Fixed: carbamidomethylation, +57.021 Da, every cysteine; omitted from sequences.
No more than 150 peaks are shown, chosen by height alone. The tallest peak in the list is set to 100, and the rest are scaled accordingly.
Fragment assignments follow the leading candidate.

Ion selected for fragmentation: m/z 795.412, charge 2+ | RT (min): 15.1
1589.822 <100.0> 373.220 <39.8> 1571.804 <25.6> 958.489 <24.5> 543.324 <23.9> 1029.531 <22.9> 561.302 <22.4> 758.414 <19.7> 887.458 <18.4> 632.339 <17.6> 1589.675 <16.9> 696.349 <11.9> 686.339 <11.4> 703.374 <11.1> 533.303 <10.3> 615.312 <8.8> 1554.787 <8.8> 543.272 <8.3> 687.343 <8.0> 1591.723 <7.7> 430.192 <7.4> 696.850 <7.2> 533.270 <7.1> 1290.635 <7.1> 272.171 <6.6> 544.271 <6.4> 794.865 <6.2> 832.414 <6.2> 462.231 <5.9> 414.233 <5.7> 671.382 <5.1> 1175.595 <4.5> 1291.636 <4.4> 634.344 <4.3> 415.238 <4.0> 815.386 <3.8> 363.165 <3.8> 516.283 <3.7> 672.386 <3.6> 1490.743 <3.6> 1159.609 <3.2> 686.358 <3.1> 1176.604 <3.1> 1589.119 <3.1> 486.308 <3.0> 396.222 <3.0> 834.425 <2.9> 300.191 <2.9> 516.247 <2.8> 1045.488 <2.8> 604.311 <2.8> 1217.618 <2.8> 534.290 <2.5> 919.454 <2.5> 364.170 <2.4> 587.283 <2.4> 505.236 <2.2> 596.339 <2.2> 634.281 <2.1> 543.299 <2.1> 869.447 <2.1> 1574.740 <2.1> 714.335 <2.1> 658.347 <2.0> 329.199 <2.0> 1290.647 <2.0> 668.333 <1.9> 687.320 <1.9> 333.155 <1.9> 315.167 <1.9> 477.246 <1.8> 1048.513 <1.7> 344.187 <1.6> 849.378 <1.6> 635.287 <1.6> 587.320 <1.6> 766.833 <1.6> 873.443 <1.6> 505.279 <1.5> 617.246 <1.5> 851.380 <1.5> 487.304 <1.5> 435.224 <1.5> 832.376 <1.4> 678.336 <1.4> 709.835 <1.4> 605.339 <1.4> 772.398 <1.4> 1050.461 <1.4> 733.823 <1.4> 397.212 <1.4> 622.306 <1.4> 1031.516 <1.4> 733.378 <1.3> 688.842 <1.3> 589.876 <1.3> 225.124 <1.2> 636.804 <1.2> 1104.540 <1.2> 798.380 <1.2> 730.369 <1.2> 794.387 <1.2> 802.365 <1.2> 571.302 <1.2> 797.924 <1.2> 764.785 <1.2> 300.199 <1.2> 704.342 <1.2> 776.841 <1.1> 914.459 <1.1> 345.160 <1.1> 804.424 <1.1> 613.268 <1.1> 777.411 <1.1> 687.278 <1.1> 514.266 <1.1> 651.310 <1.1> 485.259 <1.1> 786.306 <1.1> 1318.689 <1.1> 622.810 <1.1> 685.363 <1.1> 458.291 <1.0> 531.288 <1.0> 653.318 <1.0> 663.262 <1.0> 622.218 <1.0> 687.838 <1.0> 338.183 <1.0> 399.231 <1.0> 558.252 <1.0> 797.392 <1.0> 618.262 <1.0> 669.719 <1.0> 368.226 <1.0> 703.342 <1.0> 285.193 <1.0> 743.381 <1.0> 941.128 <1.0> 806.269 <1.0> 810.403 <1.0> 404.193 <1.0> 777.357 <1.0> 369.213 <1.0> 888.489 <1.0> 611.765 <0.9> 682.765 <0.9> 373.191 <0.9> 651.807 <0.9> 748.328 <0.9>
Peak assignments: 272.171 y2+, 300.191 b3+, 315.167 int(VTN), 333.155 int(NFA), 363.165 int(TNF), 369.213 int(GITP), 373.220 y3+, 396.222 b4-H2O+, 397.212 b4-NH3+, 404.193 int(NFAA), 414.233 b4+, 435.224 y8-H2O++, 462.231 int(VTNF), 486.308 y4+, 543.299 b5-H2O+, 543.324 y5+, 561.302 b5+, 615.312 b6-NH3+, 632.339 b6+, 671.382 y6+, 672.386 y6+ M+1, 685.363 b7-H2O+, 686.358 b7-NH3+, 696.349 y13++, 696.850 y13++ M+1, 703.374 b7+, 758.414 y7+, 804.424 a8+, 815.386 b8-NH3+, 832.414 b8+, 869.447 y8-H2O+, 887.458 y8+, 919.454 b9+, 958.489 y9+, 1029.531 y10+, 1104.540 b11+, 1217.618 b12+, 1290.647 y12+, 1490.743 y14+, 1589.822 prec+
Top hit: VVTNFAAESQGITPR (prob. 0.99)
Modified residues: none | Chemical formula: C69H112N20O23 | Bonds covered: 13 of 14 | Source protein: ATPase associated with various cellular activities AAA_3 (Amuc_2119, B2UPQ0) | Species: Akkermansia muciniphila | Precursor neutral mass: 1588.809 Da

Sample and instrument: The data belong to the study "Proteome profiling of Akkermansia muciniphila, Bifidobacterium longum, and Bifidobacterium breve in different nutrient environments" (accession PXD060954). Sample organism: Akkermansia muciniphila ATCC BAA-835. Protein digestion was performed with trypsin. What were the spectra measured on? timsTOF Pro.